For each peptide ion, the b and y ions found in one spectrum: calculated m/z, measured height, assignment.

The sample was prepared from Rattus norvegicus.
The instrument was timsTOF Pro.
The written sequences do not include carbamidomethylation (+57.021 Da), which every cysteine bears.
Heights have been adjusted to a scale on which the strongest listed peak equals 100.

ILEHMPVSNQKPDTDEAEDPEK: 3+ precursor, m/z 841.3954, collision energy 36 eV
373.21/100 <y3>; 493.28/46 <b4>;
624.32/55 <b5>; 639.34/60 <b11^2>;
687.31/53 <y12^2>; 820.44/56 <b7>;
907.47/31 <b8>; 949.93/64 <y17^2>;
1015.45/79 <y18^2>; 1021.51/30 <b9>;
1075.49/49 <b19^2>; 1083.98/43 <y19^2>;
1149.57/23 <b10>; 1245.51/33 <y11>

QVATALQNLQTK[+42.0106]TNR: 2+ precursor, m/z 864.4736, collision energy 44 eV
228.13/39 <b2>; 289.16/14 <y2>;
299.17/27 <b3>; 390.21/30 <y3>;
400.22/44 <b4>; 471.26/35 <b5>;
560.32/42 <y4>; 584.34/47 <b6>;
661.36/90 <y5>; 712.40/41 <b7>;
789.42/100 <y6>; 826.44/48 <b8>;
902.51/28 <y7>; 939.53/20 <b9>;
1016.55/48 <y8>; 1067.58/17 <b10>;
1144.61/31 <y9>; 1168.63/7 <b11>;
1257.69/14 <y10>; 1328.73/8 <y11>;
1429.78/12 <y12>; 1500.81/23 <y13>

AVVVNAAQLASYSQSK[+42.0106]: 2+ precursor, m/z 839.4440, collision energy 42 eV
270.18/33 <b3>; 276.16/48 <y2>;
369.25/49 <b4>; 404.21/47 <y3>;
483.29/42 <b5>; 491.25/100 <y4>;
554.33/71 <b6>; 625.37/77 <b7>;
654.31/51 <y5>; 741.34/64 <y6>;
753.43/16 <b8>; 812.38/50 <y7>;
866.51/36 <b9>; 925.46/21 <y8>;
937.55/46 <b10>; 1024.58/19 <b11>;
1053.52/76 <y9>; 1124.56/38 <y10>;
1187.64/22 <b12>; 1195.60/35 <y11>;
1274.67/50 <b13>

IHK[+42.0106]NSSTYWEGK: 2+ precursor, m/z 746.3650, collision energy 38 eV
204.13/63 <y2>; 251.15/100 <b2>;
333.18/96 <y3>; 421.26/72 <b3>;
519.26/43 <y4>; 535.30/43 <b4>;
622.33/33 <b5>; 682.32/39 <y5>;
709.36/49 <b6>; 783.37/52 <y6>;
810.41/41 <b7>; 870.40/39 <y7>;
957.43/42 <y8>; 973.47/27 <b8>;
1071.47/40 <y9>; 1159.55/33 <b9>;
1241.58/53 <y10>; 1288.60/41 <b10>